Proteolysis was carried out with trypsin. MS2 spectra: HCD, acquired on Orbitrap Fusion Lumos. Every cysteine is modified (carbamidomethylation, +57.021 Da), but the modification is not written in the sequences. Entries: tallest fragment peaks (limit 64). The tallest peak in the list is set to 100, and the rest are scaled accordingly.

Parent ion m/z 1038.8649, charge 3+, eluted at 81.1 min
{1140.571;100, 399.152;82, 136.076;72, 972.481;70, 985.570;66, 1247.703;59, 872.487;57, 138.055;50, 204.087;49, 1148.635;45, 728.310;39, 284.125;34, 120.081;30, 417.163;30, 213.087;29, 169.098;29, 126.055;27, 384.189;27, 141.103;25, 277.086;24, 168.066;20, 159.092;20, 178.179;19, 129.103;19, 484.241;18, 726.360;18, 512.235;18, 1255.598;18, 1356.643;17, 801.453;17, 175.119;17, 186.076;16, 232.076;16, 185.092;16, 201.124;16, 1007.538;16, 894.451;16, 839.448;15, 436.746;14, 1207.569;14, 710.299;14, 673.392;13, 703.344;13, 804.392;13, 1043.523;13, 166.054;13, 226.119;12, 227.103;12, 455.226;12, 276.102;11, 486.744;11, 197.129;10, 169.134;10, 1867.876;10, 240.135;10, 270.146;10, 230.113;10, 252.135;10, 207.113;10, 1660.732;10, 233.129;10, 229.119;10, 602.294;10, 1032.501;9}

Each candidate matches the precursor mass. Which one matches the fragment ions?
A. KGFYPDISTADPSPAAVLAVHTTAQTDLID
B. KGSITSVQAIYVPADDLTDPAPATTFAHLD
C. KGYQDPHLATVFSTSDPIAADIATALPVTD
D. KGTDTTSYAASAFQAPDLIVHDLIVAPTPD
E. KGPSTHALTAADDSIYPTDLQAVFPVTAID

Best fit: B
Matched fragment ions of the b and y series: 0 for A, 19 for B, 0 for C, 0 for D and 0 for E.

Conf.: confident, 99%
Labelled peaks:
1140.571  y11
399.152  int PADD
136.076  imm. Y
972.481  y9
985.570  b10
1247.703  b12
872.487  b9
1148.635  b11
284.125  int PAD
120.081  imm. F
213.087  int DP
169.098  b2-NH3
384.189  y3
726.360  y14-H2O++
512.235  int PADDL
1255.598  y12
1356.643  y13
801.453  b8
185.092  int DP-CO
201.124  int SI
436.746  b9++
673.392  b7
703.344  y6
804.392  y7
1043.523  y10
455.226  y4
486.744  y9++
197.129  int VP
169.134  int VP-CO
1867.876  y18
240.135  int APA
270.146  int PAT
252.135  int PAT-H2O
229.119  y2-H2O
602.294  y5